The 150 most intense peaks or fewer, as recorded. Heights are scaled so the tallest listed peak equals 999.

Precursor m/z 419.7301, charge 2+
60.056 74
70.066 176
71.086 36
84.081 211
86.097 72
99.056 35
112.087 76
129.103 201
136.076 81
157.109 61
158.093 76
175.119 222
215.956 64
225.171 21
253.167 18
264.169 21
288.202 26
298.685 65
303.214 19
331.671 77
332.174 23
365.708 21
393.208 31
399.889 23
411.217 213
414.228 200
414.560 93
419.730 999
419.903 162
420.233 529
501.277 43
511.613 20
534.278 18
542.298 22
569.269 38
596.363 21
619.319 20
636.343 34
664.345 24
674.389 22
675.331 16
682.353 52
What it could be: {"RLGSSYR": 0.70, "RIGSSYR": 0.25}
The I/L forms fit the peaks equally well.
Ion assignments for the first candidate: 86.097 -> imm(L/I), 112.087 -> imm(R-NH3), 136.076 -> imm(Y), 157.109 -> y1-H2O+, 158.093 -> y1-NH3+, 175.119 -> y1+, 253.167 -> b2-NH3+, 411.217 -> parent-NH3++, 419.730 -> parent++, 420.233 -> parent++ iso1, 501.277 -> b5+, 569.269 -> y5+, 636.343 -> a6+, 664.345 -> b6+, 682.353 -> y6+

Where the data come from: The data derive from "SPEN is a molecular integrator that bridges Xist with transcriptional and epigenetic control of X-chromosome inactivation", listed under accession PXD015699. The biological material was derived from Mus musculus. Sample details: material: nuclear extract; extract: GFP-trap immunoprecipitate. Peptides were produced with trypsin as the protease. Note that the data were acquired on Q Exactive HF-X with HCD fragmentation.